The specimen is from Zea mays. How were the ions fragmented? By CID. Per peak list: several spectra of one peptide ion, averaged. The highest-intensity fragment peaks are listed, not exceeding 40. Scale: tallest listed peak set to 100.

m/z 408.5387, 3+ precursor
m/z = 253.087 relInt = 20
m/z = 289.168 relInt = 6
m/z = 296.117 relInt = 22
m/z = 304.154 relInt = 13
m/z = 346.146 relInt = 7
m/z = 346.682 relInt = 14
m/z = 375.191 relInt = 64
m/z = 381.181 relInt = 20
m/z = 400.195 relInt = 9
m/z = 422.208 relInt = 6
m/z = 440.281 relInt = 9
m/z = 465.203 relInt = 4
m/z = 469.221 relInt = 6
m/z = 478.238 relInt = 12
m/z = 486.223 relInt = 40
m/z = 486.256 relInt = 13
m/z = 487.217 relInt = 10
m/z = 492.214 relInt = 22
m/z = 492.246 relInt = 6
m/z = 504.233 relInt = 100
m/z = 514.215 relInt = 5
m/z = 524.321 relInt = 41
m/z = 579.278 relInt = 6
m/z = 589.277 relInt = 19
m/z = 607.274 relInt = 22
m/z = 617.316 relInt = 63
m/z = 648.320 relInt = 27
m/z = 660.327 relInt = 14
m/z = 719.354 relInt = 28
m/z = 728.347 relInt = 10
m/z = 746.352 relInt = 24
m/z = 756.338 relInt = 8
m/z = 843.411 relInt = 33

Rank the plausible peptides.
DHKPELEAER 0.99

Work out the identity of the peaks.
* 253.087 = b2
* 304.154 = y2
* 375.191 = y3
* 381.181 = b3
* 422.208 = y7(2+)
* 469.221 = int(PELE)
* 478.238 = b4
* 486.223 = y4-18
* 486.256 = y8(2+)
* 487.217 = y4-17
* 492.246 = int(HKPE)
* 504.233 = y4
* 579.278 = a5
* 589.277 = b5-18
* 607.274 = b5
* 617.316 = y5
* 728.347 = y6-18
* 746.352 = y6
* 843.411 = y7